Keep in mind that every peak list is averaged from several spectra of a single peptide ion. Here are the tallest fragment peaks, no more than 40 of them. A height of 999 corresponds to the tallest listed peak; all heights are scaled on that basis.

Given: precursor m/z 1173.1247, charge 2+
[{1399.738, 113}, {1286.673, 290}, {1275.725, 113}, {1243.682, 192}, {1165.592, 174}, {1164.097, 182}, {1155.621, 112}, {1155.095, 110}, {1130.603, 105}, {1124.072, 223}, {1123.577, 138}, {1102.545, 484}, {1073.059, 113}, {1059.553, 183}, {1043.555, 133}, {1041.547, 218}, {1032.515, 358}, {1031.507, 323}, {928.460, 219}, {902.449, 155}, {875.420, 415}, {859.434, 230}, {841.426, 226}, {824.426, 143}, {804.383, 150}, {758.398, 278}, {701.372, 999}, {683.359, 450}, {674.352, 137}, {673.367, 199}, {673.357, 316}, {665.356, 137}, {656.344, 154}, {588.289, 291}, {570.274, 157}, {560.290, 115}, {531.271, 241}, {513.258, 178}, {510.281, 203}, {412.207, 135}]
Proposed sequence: ISTQTGIGTSIAIAGVAMYSYIK (very strong)
Modifications: none
Share of listed intensity explained: 80%
Protein: Triose phosphate/phosphate translocator, chloroplastic (TPT, P49133)
Position in protein: 375-397
Protein's organism: Zea mays
Order taken from the database: I1-S2, T3-T5, G15-V16, S20-K23
Peak assignments:
ion	m/z
b4-H2O	412.207
y4	510.281
b5-H2O	513.258
b5	531.271
a6	560.290
b6-H2O	570.274
b6	588.289
y5	673.357
y5 M+1	674.352
b7-H2O	683.359
b7	701.372
b8	758.398
y6	804.383
b9-H2O	841.426
b9	859.434
y7	875.420
b10-H2O	928.460
y9	1031.507
y9 M+1	1032.515
b11-H2O	1041.547
b11	1059.553
y21^2	1073.059
y10	1102.545
b12	1130.603
precursor-H2O^2	1164.097
b13	1243.682
y12	1286.673
y13	1399.738

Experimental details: The biological material was derived from Zea mays. Acquired with CID fragmentation.